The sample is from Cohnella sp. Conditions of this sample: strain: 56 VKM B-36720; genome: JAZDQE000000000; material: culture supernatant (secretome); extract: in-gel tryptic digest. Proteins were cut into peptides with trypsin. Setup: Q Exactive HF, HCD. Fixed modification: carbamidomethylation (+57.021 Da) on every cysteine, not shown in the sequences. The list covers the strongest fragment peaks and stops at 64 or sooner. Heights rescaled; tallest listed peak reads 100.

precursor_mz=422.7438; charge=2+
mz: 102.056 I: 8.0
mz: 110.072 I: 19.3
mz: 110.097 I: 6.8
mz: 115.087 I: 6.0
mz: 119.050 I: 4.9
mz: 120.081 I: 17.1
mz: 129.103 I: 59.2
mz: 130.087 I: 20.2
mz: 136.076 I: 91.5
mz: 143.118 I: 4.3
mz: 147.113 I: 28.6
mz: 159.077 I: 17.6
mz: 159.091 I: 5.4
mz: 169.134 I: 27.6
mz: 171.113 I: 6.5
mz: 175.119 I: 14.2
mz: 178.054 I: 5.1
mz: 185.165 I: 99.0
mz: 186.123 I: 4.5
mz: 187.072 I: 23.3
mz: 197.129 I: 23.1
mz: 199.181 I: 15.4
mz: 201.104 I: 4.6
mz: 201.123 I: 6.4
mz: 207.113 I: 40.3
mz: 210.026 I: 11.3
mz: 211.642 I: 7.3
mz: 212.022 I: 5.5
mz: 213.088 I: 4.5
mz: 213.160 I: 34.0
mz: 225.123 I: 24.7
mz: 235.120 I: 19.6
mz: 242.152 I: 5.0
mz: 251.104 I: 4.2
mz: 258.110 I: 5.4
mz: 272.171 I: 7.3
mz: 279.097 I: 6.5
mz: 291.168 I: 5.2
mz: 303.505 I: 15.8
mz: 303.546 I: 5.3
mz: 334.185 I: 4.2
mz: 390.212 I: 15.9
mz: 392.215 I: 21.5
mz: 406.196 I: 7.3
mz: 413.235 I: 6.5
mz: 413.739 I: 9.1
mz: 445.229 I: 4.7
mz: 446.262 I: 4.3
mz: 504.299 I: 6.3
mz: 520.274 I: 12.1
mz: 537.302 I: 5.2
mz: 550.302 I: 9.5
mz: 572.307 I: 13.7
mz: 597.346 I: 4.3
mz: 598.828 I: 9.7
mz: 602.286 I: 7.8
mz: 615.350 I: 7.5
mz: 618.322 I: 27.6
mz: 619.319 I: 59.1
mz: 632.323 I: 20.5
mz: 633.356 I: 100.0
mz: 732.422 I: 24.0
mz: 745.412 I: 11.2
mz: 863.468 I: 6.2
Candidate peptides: {"VLDAAVEK": 0.95}
PTMs: none | Share of listed intensity explained: 27% | Bond coverage: 4 of 7 | Precursor neutral mass: 843.473 Da | Residues the ladder does not order: D3-A4, A5-E7
Peak labels: 102.056 immonium E, 129.103 y1-H2O, 130.087 y1-NH3, 147.113 y1, 185.165 a2, 213.160 b2, 242.152 int AAV, 258.110 int DAA, 413.739 precursor-H2O(2+), 446.262 y4, 632.323 y6, 745.412 y7